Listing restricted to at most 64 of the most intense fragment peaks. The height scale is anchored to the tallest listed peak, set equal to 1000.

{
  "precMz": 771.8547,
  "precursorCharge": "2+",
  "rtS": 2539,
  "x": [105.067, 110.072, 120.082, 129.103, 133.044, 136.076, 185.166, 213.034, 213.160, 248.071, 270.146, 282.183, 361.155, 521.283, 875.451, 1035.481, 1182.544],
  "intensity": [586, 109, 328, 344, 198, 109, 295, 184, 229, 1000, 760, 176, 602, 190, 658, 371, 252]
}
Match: SC[Carbamidomethyl]LFC[Carbamidomethyl]PENTSTVK 90%
Mods: carbamidomethylation on C2 and carbamidomethylation on C5
Chemical formula: C64H103N17O23S2
Mass error: +6.1 ppm
Explained intensity: 59%
Order taken from the database: S1-C2, P6-K13
Peak assignments: {"248.071": "b2", "875.451": "y8", "361.155": "b3", "1035.481": "y9", "129.103": "y1-H2O", "120.082": "immonium F", "1182.544": "y10", "133.044": "immonium C(cam)"}

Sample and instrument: Species of origin: Equus caballus. Conditions of this sample: material: synovial fluid; extract: ProteoMiner depleted. The enzyme used for digestion was trypsin. Tandem mass spectra were obtained on Q Exactive.